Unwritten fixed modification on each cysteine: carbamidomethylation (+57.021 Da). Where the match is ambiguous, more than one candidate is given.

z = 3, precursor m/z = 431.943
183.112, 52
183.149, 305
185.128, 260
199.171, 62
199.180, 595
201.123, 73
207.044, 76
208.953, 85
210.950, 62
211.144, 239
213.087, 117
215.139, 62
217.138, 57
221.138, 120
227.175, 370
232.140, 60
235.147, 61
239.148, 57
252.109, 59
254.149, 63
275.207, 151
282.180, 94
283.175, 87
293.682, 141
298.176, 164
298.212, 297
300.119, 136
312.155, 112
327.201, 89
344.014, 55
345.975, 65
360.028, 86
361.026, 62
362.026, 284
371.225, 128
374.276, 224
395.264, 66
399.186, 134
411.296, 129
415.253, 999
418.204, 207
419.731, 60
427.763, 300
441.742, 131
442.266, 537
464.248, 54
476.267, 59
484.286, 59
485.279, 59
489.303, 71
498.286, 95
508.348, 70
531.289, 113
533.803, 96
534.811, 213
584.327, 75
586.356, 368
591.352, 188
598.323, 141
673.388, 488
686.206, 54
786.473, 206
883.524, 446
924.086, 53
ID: ILALPLSPDVKK
Confidence: confident, 99%
Bonds covered: 9 of 11; Protein: Exocyst complex component SEC15 (CTHT_0022530, G0S4E5); Location: 645-656; Neutral mass: 1292.807 Da; Order not fixed by the main ion series: none
Peak annotations:
- a_2, 199.180
- y_8++, 442.266
- y_6, 673.388
- y_8, 883.524
- b_2, 227.175
- y_5, 586.356
- b_3, 298.212
- y_3, 374.276
- y_7, 786.473
- int. PLS, 298.176
- y_2, 275.207
- y_5++, 293.682
- int. SPD, 300.119
- int. SPDV, 399.186
- b_4, 411.296
- int. PDV, 312.155
- int. ALP, 282.180
- y_4, 489.303
- b_5, 508.348
- int. LALP, 395.264

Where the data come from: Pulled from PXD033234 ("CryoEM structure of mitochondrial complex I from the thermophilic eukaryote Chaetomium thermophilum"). Derived from Thermochaetoides thermophila. Experimental condition: material: purified mitochondrial complex I. Digest: trypsin. Precursors were fragmented using HCD; instrument: Orbitrap Fusion Lumos.